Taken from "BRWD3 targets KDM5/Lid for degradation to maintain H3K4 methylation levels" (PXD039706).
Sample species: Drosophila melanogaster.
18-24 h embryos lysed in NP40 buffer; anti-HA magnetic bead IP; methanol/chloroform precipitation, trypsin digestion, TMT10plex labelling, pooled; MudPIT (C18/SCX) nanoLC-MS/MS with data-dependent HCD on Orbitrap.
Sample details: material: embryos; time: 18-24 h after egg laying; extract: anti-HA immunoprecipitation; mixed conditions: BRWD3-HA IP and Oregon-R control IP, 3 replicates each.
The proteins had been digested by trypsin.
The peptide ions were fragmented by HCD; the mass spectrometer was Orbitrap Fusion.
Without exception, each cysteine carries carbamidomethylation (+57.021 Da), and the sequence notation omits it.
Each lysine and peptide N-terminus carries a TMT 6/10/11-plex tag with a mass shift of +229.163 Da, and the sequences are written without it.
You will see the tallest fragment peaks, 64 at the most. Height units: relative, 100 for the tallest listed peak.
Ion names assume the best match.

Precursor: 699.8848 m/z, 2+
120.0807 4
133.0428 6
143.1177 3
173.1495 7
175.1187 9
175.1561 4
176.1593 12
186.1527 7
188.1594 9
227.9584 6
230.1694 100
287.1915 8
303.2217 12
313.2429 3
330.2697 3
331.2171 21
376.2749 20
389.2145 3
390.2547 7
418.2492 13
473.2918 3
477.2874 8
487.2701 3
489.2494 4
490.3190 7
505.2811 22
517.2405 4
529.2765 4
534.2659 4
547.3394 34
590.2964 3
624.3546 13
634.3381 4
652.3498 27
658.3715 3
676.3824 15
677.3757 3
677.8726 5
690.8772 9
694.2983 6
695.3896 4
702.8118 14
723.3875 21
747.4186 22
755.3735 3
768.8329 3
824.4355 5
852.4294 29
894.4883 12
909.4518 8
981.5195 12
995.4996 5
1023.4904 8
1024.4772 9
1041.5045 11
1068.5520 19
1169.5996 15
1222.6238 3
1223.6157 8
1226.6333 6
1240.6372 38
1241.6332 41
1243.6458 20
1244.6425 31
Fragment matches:
y(1) +K	376.2749
y(2) +N	490.3190
y(3) +G	547.3394
y(4) +E	676.3824
y(5) +A	747.4186
y(6) +F	894.4883
y(7) +S	981.5195
y(8) +S	1068.5520
b(1) +T	331.2171
b(2) +S	418.2492
b(3) +S	505.2811
b(4) +F	652.3498
b(5) +A	723.3875
b(6) +E	852.4294
b(7) +G	909.4518
b(8) +N	1023.4904
y(2)-NH3	473.2918
y(4)-H2O	658.3715
b(3)-H2O	487.2701
b(4)-H2O	634.3381
a(1)	303.2217
a(2)	390.2547
a(3)	477.2874
a(4)	624.3546
a(5)	695.3896
a(6)	824.4355
a(8)	995.4996
prec-H2O++	690.8772
imm(F)	120.0807
whole tag	230.1694
Possible identities:
1. TSSFAEGNK: 0.99
PTMs: only the fixed ones
Molecular formula: C55[13C]8H101N13[15N]2O20
Monoisotopic mass: 1397.7556 Da
Matched intensity: 60%
Bonds covered: 8 of 8
Measured neutral mass: 1397.755 Da
Order not shown by the fragments: none